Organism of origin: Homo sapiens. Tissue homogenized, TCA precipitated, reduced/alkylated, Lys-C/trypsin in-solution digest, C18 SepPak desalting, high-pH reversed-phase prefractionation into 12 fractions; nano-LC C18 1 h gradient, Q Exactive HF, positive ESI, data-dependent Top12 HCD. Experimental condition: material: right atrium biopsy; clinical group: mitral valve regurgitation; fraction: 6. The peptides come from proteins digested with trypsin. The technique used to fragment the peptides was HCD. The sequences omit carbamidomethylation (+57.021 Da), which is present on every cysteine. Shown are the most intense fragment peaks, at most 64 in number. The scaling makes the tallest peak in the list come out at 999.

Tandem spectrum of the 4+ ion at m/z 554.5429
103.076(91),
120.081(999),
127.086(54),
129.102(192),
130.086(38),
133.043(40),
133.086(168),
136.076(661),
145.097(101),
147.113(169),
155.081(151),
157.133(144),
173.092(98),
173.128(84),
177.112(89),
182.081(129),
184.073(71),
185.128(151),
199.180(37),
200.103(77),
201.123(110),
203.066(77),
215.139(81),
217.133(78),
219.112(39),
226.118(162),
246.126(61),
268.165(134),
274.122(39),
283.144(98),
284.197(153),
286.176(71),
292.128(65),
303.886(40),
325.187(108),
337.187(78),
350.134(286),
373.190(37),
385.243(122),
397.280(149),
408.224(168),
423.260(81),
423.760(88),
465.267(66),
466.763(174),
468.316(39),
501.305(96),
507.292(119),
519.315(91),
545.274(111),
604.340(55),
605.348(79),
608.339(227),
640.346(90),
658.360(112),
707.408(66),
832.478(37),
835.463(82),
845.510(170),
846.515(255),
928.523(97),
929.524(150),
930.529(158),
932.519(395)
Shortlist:
1. ATLVCLISDFYPGAVTVAW[+3.9949]K [90%]
Molecular formula: C103H159N23O29S
Theoretical neutral mass: 2214.1395 Da
Precursor mass error: +1.4 ppm
Intensity explained: 64%
Bond coverage: 13 of 19
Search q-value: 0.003
Observed mass: 2214.142 Da
Ions assigned:
mz,ion
120.08,imm(F)
129.10,y1-H2O+
130.09,y1-NH3+
133.04,imm(C(cam))
136.08,imm(Y)
145.10,a2+
147.11,y1+
155.08,b2-H2O+
173.09,b2+
173.13,internal IS-CO
201.12,internal IS
203.07,internal SD
215.14,internal TL
226.12,internal PGA
246.13,internal CL-CO
268.17,b3-H2O+
274.12,internal CL
286.18,b3+
325.19,internal PGAV
337.19,y2+
350.13,internal SDF
373.19,internal LVC
385.24,b4+
408.22,y3+
466.76,y9++
507.29,y4+
545.27,b5+
608.34,y5+
640.35,b6-H2O+
658.36,b6+
707.41,y6+
835.46,y8+
932.52,y9+